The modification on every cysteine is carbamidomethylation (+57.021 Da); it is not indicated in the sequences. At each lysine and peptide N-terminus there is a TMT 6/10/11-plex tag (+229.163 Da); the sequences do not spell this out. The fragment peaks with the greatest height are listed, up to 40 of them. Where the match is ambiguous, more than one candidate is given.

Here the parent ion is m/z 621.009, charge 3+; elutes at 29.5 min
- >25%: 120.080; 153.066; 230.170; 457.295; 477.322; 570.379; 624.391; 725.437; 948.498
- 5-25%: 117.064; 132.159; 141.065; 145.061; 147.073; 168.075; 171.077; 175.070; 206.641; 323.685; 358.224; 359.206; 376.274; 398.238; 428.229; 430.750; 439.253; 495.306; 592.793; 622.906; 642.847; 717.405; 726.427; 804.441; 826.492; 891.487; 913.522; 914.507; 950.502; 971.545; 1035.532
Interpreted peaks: 376.274 = y1 | 477.322 = y2 | 624.391 = y3 | 725.437 = y4 | 826.492 = y5 | 913.522 = y6 | 358.224 = b1 | 457.295 = b2 | 570.379 = b3 | 717.405 = b4 | 804.441 = b5 | 891.487 = b6 | 948.498 = b7 | 1035.532 = b8 | 117.064 = SG-CO internal | 145.061 = SG internal | 175.070 = SS internal | 120.080 = imm F | 230.170 = intact tag
Best match: QVLM[Oxidation]SSGSTTFTK - confident
Elemental formula: C75[13C]8H139N17[15N]2O26S
Monoisotopic mass: 1860.0068 Da
Intensity explained: 69%
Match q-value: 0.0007
Neutral mass: 1860.005 Da
Stretches of unproven order: none

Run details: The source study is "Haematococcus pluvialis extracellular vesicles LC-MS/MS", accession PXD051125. Conditions of this sample: organism: Haematococcus pluvialis; material: extracellular vesicles from culture medium; treatment: high light (350 µmol/m2/s) and sodium acetate (45 mM) stress; extract: exosome protein extraction kit, tryptic peptides; method: TMT labelling, HPLC fractionation, LC-MS/MS. Peptides were generated by digestion with trypsin.